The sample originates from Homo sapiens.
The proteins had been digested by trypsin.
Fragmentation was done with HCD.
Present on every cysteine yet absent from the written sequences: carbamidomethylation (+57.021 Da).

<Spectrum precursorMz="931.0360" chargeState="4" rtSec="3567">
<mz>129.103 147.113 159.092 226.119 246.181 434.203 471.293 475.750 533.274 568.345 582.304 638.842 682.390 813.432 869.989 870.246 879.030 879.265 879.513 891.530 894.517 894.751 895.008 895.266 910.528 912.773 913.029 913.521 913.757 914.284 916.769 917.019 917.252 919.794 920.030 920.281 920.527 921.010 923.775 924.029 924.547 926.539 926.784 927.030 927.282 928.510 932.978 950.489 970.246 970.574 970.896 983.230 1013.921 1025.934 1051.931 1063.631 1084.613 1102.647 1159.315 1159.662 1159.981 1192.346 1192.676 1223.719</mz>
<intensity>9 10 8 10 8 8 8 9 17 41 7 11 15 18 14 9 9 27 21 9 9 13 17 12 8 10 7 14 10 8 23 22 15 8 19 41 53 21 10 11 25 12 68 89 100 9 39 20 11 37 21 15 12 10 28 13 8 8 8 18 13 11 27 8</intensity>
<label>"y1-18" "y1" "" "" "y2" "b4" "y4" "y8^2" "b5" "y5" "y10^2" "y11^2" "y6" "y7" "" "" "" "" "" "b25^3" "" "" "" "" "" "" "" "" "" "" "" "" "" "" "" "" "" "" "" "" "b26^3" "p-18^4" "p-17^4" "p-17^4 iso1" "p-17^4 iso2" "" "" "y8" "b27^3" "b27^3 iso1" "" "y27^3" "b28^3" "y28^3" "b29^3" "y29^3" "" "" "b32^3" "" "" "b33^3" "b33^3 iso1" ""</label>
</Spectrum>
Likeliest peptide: (pyro)-QPPQVLKTQTKFAATVRLLVGGKLNVHMNPPQVK (prob. 90%)
PTMs: cyclisation to pyroglutamate on the N-terminus | Calculated mass: 3720.1025 Da | Explained intensity: 54% | Residues the ladder does not order: Q1-Q4, T8-K23, P31-Q32